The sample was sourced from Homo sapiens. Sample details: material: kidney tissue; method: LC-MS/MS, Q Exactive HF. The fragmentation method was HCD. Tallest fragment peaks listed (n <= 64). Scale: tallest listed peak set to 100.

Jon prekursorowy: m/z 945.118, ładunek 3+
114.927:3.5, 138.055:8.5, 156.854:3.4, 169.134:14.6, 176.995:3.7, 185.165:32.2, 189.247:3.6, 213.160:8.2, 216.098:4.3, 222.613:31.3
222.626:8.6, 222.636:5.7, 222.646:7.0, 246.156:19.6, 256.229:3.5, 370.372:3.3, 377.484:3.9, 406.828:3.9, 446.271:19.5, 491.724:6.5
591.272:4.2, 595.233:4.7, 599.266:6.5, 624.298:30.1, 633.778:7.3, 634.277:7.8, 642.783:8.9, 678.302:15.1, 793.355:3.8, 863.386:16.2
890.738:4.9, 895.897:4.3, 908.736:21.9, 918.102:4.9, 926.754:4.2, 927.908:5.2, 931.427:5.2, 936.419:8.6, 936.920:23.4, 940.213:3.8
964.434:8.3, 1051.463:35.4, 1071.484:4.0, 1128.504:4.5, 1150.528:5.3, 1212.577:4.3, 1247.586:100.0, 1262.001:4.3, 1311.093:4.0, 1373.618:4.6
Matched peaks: a2 (185.165), b2 (213.160), SAG internal (216.098), y2 (246.156), y5 (591.272), y12^2 (624.298), y6 (678.302), y8 (863.386), y9 (964.434), y10 (1051.463), y11 (1150.528), y12 (1247.586)
Match: VIPQYHSSVNSAGSSAPVSTANSTEDAR via the M+1 peak
Confidence in the match: fairly high
Molecular formula: C117H186N36O46; Calculated mass: 2831.3322 Da; Backbone bonds with an ion: 9 of 27; From protein: Raftlin (RFTN1, Q14699); Organism: Homo sapiens